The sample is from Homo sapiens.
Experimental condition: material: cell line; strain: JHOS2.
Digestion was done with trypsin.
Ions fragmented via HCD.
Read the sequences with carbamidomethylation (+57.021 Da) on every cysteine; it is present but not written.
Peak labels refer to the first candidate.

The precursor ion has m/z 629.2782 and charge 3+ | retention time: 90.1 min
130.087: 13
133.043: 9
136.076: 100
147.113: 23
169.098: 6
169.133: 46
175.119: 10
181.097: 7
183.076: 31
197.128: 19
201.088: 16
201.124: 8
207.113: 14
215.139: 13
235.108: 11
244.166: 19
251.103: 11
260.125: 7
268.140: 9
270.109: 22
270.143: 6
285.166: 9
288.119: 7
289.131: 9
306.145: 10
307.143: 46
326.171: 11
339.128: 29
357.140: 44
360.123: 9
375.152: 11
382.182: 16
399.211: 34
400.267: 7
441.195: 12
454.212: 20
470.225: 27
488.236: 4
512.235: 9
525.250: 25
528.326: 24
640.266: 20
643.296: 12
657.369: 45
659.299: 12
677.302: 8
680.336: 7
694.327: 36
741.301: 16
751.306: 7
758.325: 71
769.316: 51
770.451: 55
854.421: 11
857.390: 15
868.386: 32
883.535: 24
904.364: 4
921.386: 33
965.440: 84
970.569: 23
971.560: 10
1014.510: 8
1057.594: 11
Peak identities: 130.087: y1-NH3; 133.043: C(cam) immonium; 136.076: Y immonium; 147.113: y1; 169.133: int PV-CO; 197.128: int PV; 268.140: b2-NH3; 285.166: b2; 289.131: y2-H2O; 307.143: y2; 326.171: int PVE; 360.123: int PM(ox)D; 382.182: b3-NH3; 399.211: b3; 441.195: int PVED; 454.212: y3; 512.235: int PVEDA; 525.250: y4; 643.296: b5; 659.299: int PVEDAF; 694.327: b6-CH4SO; 741.301: b6-NH3; 751.306: y6-H2O; 758.325: b6; 769.316: y6; 857.390: b7-CH4SO; 868.386: y7; 904.364: b7-NH3; 921.386: b7; 965.440: y8
Peptide call: QRNPM(ox)DYPVEDAFCK
Chance of being right: 99%
Next best: none
Formula: C80H120N22O27S2
Precursor mass error: -0.4 ppm
Matched intensity: 58%
Cleavages seen: 11 of 14